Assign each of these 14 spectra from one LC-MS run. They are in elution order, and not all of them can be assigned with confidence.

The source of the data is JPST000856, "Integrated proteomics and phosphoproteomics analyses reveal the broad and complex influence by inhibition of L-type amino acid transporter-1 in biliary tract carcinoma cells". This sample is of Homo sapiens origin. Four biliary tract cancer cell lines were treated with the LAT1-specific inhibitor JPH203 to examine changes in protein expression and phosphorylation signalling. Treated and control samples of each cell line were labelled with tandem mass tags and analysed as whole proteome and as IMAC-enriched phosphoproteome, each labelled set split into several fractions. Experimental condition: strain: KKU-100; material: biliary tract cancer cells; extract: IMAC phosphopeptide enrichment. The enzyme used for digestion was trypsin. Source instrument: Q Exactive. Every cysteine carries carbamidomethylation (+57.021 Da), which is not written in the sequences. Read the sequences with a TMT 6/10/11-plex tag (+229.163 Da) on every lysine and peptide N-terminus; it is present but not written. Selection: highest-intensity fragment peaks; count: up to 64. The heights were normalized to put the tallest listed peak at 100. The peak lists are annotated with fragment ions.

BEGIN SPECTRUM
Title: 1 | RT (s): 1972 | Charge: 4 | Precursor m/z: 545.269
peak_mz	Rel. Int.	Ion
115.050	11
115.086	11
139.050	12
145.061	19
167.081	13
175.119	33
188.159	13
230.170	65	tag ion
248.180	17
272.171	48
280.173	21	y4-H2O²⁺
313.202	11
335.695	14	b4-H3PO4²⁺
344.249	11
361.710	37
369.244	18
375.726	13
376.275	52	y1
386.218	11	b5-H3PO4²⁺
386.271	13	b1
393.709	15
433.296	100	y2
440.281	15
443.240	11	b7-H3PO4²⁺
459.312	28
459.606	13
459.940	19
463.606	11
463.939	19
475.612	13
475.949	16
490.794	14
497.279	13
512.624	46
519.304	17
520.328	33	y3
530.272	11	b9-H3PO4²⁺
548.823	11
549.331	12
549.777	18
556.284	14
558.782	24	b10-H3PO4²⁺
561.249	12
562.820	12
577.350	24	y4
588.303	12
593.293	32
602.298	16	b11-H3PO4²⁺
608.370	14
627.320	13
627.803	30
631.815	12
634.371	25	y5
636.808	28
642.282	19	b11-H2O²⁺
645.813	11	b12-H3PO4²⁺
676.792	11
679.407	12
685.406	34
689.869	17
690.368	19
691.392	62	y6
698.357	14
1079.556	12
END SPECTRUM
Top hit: RTNS[Phospho]TGGSSGSSVGGGSGK
Certainty: medium, 80%
Next best: RT[Phospho]NSTGGSSGSSVGGGSGK - very low, 10%; RTNST[Phospho]GGSSGSSVGGGSGK - very low, 5%
Precursor neutral mass: 2177.047 Da

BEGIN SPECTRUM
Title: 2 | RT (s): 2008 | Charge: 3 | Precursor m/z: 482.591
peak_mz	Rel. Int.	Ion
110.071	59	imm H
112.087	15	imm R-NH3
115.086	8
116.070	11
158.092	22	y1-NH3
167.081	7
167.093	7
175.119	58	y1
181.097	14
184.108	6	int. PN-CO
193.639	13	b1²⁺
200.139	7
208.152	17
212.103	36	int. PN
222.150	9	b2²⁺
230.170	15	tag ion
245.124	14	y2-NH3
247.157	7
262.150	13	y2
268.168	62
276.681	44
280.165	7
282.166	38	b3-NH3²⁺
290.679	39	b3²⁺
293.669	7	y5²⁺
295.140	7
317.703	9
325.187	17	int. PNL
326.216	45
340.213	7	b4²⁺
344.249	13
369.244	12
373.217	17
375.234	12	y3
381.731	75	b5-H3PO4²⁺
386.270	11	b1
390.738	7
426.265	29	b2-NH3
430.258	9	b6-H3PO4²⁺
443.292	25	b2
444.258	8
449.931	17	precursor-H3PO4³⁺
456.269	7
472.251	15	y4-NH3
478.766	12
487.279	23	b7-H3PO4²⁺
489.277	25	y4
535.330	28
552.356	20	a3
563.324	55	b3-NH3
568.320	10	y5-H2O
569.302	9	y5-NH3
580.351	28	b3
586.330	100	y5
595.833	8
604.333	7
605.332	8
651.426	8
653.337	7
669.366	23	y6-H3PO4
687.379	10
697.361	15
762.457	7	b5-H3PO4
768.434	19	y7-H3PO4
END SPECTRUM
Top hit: RGHVT[Phospho]PNLSR
Certainty: high, 99%
Formula: C55[13C]4H102N20[15N]O19P
Intensity explained: 68%
Precursor neutral mass: 1444.751 Da
Stretches of unproven order: none

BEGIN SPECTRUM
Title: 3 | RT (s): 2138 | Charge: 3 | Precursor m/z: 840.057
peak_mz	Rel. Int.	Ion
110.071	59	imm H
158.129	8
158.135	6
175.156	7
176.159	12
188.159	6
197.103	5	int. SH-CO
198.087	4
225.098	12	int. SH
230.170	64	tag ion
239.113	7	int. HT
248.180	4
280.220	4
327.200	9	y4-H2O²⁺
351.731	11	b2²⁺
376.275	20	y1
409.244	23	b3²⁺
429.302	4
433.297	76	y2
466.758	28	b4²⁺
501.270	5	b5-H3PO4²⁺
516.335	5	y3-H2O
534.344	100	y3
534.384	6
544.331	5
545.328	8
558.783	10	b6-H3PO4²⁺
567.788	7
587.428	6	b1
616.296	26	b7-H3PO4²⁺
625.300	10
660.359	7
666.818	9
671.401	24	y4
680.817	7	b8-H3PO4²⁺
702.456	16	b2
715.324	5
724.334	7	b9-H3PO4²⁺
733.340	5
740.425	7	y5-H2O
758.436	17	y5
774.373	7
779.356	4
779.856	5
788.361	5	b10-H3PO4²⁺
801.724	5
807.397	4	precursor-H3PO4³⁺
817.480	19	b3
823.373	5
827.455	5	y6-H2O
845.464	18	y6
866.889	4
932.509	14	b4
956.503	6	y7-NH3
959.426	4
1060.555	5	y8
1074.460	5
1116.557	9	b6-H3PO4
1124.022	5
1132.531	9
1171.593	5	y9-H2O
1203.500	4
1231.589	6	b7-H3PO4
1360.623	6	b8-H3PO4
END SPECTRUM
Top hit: KDDDS[Phospho]DDESQSSHTGK
Certainty: high, 99%
Formula: C90[13C]12H164N24[15N]3O44P
Intensity explained: 79%
Precursor neutral mass: 2517.149 Da
Stretches of unproven order: S5-E8, S9-Q10

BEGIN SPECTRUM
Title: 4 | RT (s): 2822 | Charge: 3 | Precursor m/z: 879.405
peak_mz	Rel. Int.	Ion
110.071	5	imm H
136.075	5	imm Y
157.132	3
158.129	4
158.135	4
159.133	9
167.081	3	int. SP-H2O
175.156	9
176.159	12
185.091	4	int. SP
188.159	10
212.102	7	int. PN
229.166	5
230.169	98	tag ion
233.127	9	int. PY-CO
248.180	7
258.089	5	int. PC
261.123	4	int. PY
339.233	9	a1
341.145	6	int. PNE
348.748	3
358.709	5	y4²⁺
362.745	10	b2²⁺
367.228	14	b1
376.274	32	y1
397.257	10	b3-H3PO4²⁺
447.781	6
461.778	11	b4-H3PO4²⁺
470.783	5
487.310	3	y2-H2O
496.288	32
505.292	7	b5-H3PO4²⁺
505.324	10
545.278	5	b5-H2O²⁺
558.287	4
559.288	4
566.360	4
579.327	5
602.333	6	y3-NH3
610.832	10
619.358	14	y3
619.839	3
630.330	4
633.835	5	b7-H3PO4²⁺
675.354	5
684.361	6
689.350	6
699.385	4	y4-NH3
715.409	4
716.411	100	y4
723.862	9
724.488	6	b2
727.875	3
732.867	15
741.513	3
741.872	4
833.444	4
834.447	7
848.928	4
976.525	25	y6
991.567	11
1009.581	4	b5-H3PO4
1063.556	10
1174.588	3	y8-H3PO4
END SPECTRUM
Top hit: HKS[Phospho]ESPCES[Phospho]PYPNEK
Certainty: medium, 65%
Next best: HKSES[Phospho]PCES[Phospho]PYPNEK - very low, 30%
Precursor neutral mass: 2635.193 Da

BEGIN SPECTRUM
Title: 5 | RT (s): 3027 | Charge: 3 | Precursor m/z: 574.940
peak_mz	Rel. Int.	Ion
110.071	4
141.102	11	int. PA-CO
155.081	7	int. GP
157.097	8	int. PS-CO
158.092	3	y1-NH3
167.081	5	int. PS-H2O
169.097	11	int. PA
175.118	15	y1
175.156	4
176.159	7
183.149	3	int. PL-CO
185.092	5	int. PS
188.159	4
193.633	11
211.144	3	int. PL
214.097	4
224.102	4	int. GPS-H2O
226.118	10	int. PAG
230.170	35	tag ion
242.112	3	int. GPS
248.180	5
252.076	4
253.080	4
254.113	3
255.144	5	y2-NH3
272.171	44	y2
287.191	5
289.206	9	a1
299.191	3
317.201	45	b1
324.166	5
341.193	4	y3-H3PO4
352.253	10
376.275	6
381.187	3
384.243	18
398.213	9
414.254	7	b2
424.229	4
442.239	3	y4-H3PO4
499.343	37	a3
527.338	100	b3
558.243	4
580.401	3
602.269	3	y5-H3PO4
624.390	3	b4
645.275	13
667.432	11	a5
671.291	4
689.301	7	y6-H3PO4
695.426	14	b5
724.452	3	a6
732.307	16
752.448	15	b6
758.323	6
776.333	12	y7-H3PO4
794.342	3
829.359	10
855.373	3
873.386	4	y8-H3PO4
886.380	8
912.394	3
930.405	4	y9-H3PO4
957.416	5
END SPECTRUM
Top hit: SPLPAGPSSCTS[Phospho]PR
Certainty: high, 98%
Formula: C66[13C]4H117N19[15N]O26PS
Intensity explained: 70%
Precursor neutral mass: 1721.798 Da
Stretches of unproven order: P7-S12

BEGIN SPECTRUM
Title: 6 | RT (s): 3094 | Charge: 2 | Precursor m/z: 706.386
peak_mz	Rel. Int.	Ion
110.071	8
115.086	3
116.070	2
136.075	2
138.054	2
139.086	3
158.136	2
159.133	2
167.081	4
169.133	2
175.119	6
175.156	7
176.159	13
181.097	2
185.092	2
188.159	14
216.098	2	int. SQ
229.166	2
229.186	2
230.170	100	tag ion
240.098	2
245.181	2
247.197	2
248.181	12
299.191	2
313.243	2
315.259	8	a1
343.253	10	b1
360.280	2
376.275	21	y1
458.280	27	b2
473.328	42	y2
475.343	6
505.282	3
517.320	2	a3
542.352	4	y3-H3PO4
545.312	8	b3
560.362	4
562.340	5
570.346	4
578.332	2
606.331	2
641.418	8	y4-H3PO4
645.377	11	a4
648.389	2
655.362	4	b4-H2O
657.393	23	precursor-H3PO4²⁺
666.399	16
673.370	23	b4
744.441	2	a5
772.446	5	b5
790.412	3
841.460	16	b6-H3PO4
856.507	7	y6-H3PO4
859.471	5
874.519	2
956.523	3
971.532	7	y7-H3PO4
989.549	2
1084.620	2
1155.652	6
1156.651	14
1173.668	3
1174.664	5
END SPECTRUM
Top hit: LDSQVS[Phospho]PK
Certainty: high, 99%
Formula: C53[13C]8H105N12[15N]2O21P
Intensity explained: 63%
Precursor neutral mass: 1410.757 Da
Stretches of unproven order: none

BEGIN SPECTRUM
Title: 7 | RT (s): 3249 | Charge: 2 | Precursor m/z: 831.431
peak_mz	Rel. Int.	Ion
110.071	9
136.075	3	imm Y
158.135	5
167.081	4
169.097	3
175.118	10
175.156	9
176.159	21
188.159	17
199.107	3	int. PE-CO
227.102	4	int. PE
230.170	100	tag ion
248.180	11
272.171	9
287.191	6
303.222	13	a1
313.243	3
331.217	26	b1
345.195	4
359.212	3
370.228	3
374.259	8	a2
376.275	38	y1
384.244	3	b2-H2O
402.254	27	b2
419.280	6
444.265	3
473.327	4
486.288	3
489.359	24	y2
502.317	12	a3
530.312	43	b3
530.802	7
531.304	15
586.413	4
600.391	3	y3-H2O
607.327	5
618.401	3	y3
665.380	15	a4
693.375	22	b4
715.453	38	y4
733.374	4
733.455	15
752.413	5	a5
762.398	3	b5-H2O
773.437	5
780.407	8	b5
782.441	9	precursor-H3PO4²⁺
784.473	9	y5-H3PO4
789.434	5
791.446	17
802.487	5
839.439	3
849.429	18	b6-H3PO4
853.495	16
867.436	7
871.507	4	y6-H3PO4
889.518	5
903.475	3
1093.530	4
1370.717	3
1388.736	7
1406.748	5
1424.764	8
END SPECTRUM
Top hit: TAQYSS[Phospho]PELK
Certainty: fairly high, 95%
Formula: C65[13C]8H119N14[15N]2O25P
Intensity explained: 62%
Precursor neutral mass: 1660.847 Da
Stretches of unproven order: none

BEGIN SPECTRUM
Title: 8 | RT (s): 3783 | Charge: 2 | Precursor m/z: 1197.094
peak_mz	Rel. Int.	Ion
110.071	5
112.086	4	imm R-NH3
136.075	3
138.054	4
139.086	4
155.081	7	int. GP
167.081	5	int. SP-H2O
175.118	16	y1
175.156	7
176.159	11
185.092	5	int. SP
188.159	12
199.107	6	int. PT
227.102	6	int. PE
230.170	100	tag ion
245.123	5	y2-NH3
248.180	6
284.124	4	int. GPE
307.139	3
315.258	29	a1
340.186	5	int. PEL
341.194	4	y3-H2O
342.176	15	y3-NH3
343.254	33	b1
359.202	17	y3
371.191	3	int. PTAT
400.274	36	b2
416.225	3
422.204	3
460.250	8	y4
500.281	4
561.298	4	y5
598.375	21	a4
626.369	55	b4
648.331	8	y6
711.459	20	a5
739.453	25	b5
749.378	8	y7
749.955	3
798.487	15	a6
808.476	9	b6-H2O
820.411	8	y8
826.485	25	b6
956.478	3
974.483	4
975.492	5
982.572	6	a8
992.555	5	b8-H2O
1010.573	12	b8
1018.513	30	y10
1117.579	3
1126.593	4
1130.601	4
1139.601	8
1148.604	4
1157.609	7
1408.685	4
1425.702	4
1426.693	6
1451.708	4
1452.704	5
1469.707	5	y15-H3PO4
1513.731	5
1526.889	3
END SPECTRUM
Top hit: LGPELSPSPTS[Phospho]PTATSTTPSR
Certainty: medium, 80%
Next best: LGPELSPSPT[Phospho]SPTATSTTPSR - very low, 15%
Precursor neutral mass: 2392.173 Da

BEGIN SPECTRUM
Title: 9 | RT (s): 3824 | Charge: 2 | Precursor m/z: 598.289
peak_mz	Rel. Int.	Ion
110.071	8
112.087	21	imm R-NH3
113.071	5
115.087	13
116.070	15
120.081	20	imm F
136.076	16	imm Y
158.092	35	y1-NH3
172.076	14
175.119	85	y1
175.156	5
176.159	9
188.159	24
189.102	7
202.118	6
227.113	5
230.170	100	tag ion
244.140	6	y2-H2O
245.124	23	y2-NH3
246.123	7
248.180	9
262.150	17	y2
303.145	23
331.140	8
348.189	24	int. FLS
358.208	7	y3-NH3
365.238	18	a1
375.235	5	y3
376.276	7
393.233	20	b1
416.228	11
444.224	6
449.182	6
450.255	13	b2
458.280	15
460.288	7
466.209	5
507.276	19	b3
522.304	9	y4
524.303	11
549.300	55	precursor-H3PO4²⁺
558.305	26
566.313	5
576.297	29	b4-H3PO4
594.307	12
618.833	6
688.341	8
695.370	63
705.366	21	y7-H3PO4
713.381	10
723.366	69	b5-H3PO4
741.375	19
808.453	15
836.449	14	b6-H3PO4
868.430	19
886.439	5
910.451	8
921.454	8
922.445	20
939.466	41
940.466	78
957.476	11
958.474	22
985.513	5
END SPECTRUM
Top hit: YGGS[Phospho]FLSR
Certainty: high, 99%
Formula: C48[13C]4H80N12[15N]O17P
Intensity explained: 51%
Precursor neutral mass: 1194.563 Da
Stretches of unproven order: none

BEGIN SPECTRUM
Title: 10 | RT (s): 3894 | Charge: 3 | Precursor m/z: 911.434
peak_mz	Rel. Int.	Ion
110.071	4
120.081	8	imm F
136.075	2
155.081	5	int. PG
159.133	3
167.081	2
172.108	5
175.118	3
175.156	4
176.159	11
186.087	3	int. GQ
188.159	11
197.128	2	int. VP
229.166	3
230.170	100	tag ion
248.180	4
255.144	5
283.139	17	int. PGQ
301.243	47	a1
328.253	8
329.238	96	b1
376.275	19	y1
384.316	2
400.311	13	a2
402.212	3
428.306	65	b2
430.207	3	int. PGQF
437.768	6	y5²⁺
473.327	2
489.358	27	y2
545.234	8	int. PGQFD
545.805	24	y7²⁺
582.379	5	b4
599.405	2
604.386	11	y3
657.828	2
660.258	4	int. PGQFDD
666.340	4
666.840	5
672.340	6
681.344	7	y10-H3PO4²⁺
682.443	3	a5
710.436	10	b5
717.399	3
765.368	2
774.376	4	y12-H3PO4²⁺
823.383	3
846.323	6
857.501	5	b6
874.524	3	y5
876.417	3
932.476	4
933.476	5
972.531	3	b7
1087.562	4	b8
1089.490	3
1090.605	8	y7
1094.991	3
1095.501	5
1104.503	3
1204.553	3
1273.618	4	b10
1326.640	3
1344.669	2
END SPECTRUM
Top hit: VVPGQFDDADS[Phospho]SDSENRDLK
Certainty: low, 50%
Next best: VVPGQFDDADSS[Phospho]DSENRDLK - low, 50%
Precursor neutral mass: 2731.280 Da

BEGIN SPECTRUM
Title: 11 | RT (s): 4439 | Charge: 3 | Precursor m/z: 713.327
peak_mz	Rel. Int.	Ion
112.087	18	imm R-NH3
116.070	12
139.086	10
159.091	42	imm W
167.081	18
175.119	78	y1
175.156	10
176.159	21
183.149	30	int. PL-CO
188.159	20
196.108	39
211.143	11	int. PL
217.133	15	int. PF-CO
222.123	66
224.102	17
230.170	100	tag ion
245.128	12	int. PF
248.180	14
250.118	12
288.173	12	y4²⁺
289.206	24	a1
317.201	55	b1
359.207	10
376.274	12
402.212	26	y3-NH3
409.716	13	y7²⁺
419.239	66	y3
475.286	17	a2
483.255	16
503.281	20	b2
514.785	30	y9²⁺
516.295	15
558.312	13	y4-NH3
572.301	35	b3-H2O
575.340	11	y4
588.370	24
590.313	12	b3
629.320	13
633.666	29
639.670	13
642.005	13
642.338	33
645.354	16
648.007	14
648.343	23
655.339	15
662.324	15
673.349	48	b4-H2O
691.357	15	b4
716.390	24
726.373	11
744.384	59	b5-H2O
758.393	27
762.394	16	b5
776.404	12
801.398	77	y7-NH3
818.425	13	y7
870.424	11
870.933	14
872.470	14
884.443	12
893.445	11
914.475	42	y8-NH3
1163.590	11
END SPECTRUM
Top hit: SWSTAT[Phospho]S[Phospho]PLGGERPFR
Certainty: high, 98%
Formula: C85[13C]4H139N24[15N]O32P2
Intensity explained: 58%
Precursor neutral mass: 2136.959 Da
Stretches of unproven order: T6-S7, P8-L9, G10-E12, P14-F15

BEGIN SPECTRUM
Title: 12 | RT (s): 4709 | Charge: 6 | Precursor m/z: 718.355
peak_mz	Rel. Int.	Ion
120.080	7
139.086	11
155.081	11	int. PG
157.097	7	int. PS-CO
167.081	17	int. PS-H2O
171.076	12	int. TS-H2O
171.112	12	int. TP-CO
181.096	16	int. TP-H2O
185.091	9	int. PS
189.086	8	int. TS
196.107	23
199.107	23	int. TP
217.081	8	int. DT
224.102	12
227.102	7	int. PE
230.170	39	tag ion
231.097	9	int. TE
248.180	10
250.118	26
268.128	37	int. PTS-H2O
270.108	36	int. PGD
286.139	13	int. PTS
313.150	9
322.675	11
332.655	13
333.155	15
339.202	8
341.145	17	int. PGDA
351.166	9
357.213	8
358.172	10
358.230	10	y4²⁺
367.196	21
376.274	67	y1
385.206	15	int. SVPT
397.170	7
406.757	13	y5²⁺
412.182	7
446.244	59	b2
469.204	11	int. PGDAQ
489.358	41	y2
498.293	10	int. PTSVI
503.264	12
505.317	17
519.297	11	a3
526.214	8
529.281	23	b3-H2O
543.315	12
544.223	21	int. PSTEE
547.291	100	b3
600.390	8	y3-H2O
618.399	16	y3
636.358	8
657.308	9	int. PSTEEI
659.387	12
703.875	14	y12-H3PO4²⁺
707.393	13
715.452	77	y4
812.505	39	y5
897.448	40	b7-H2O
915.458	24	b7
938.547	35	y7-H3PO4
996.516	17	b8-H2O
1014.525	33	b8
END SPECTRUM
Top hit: TDTPPSSVPTSVISTPSTEEIQSETPGDAQGS[Phospho]PPELK
Certainty: fairly high, 90%
Formula: C175[13C]8H297N42[15N]2O72P
Intensity explained: 77%
Precursor neutral mass: 4304.086 Da
Stretches of unproven order: T1-D2, P4-S7, P9-S32

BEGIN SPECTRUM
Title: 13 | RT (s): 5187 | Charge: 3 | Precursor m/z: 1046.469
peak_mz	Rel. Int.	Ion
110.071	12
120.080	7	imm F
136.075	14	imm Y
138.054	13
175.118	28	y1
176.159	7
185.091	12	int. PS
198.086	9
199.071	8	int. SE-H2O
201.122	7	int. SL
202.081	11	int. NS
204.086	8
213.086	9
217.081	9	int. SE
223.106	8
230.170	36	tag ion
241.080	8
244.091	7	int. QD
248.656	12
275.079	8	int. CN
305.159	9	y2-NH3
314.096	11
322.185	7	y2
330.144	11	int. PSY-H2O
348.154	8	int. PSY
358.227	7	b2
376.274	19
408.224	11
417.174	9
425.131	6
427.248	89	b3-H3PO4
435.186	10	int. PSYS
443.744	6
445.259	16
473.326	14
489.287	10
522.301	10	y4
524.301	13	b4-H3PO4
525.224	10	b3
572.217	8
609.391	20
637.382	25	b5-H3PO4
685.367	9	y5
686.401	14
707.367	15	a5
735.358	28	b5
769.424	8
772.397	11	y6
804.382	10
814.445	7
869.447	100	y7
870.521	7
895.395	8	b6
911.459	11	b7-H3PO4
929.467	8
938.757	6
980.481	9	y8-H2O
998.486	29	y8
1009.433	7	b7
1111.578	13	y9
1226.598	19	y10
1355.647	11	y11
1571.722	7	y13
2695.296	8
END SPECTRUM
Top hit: AGS[Phospho]PLCNSNLQDSEEDIEPSYSLFR
Certainty: high, 99%
Formula: C127[13C]4H203N33[15N]O51PS
Intensity explained: 69%
Precursor neutral mass: 3136.385 Da
Stretches of unproven order: A1-G2, P4-L5, S8-D12, S13-E14, S22-L23

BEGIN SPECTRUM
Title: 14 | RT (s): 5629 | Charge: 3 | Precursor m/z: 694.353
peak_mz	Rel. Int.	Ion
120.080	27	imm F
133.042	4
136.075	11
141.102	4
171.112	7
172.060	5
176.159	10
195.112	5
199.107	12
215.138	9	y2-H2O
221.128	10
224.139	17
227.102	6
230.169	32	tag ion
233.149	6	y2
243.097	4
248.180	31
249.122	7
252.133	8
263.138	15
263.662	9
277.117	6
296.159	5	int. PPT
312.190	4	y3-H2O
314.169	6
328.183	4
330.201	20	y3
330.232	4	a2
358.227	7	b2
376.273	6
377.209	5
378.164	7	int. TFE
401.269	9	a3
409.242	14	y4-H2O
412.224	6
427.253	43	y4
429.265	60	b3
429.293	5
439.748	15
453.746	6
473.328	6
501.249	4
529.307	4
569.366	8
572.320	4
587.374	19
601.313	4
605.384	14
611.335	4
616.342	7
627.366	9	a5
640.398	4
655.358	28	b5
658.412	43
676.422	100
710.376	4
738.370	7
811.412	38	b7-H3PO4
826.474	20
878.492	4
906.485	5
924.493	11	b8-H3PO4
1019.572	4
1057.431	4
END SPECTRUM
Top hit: GAAPESS[Phospho]LITFEAAPPTL
Certainty: low, 40%
Next best: GAAPES[Phospho]SLITFEAAPPTL - very low, 25%; GAAPESSLIT[Phospho]FEAAPPTL - very low, 25%
Precursor neutral mass: 2080.037 Da